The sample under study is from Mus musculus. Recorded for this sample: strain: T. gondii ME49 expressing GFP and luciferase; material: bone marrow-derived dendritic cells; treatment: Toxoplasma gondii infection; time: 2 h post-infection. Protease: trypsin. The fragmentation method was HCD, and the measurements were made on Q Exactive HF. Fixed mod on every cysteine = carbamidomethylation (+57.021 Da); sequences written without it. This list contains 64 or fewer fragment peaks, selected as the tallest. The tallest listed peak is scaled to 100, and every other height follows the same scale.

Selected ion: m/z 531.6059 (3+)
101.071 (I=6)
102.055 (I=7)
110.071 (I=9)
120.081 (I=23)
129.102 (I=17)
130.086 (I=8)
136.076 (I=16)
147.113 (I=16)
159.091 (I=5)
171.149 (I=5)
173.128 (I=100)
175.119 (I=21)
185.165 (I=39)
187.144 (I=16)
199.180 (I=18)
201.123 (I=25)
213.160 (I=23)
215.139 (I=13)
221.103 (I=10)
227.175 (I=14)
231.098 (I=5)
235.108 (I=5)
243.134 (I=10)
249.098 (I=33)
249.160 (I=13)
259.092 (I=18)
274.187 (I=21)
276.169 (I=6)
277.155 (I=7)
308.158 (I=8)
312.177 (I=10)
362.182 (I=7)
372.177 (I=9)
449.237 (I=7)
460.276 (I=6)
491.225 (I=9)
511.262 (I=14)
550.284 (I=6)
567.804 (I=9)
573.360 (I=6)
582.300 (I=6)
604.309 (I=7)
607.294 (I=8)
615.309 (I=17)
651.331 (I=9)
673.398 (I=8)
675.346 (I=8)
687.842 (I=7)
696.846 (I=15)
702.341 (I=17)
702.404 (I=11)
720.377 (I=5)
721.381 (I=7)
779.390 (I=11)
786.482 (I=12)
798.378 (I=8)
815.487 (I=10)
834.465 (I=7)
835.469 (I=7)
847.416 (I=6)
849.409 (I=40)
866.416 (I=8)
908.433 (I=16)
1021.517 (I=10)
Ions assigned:
- 175.12: y1
- 312.18: y2
- 449.24: y3
- 550.28: y4
- 651.33: y5
- 779.39: y6
- 908.43: y7
- 1021.52: y8
- 511.26: y8^2
- 567.80: y9^2
- 696.85: y11^2
- 201.12: b2
- 687.84: y11-H2O^2
- 173.13: a2
- 372.18: int(IEE)
- 101.07: imm. Q
- 102.06: imm. E
- 110.07: imm. H
Candidate peptides:
#1 SIEEILEQTTHHR, probability 0.99
Modified residues: none
Elemental formula: C67H109N21O24
Calculated monoisotopic mass: 1591.7954 Da
Error: +0.3 ppm
Cleavages seen: 10 of 12
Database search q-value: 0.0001
Source protein: Interferon-induced very large GTPase 1 (Gvin3, Q3U0G9)
Precursor neutral mass: 1591.796 Da